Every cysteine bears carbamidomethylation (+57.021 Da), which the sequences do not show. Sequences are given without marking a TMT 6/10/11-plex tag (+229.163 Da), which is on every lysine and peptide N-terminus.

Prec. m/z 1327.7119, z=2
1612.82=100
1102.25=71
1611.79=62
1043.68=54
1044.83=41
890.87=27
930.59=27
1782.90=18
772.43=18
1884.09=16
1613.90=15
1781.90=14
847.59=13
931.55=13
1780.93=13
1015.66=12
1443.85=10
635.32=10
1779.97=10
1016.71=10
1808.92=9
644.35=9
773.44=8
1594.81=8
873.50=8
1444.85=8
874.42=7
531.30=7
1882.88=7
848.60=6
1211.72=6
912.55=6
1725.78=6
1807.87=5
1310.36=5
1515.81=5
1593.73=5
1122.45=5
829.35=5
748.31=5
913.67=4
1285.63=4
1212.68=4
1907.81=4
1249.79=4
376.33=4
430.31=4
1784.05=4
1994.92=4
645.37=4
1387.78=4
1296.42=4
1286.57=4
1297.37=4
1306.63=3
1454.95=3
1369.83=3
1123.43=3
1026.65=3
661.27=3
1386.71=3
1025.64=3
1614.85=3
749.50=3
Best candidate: SLTLQTGLPAGTYCDVISGDK (99%)
Calculated mass: 2653.4039 Da
Precursor mass error: +2.0 ppm
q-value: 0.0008
Measured neutral mass: 2653.409 Da
Termini: one end was not made by the enzyme
Peak labels:
* 376.33 = y1
* 635.32 = y4
* 748.31 = y5
* 847.59 = y6
* 1122.45 = y8
* 1285.63 = y9
* 1386.71 = y10
* 1443.85 = y11
* 1611.79 = y13
* 1781.90 = y15
* 1882.88 = y16
* 430.31 = b2
* 644.35 = b4
* 772.43 = b5
* 873.50 = b6
* 930.59 = b7
* 1043.68 = b8
* 1211.72 = b10
* 1369.83 = b12
* 1807.87 = b15
* 1593.73 = y13-H2O
* 1594.81 = y13-NH3
* 912.55 = b7-H2O
* 1025.64 = b8-H2O
* 1026.65 = b8-NH3
* 1515.81 = b13-NH3
* 1015.66 = a8
* 1779.97 = a15
* 645.37 = b4 13C
* 749.50 = y5 13C
* 773.44 = b5 13C
* 848.60 = y6 13C
* 913.67 = b7-H2O 13C
* 931.55 = b7 13C
* 1044.83 = b8 13C
* 1123.43 = y8 13C
* 1212.68 = b10 13C
* 1286.57 = y9 13C
* 1444.85 = y11 13C
* 1782.90 = y15 13C

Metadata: Sample source (organism): Homo sapiens. Conditions of this sample: material: bronchoalveolar lavage fluid supernatant; mixed groups: active TB pretreatment and end of treatment in one TMT set; extract: albumin and IgG depleted, C18 StageTip fractionated peptides; fraction: fraction 7. The sample was digested using trypsin. For these measurements the instrument was Orbitrap Fusion Lumos and fragmentation was done by CID. Fragment masses are of low resolution, good to about 0.5 m/z.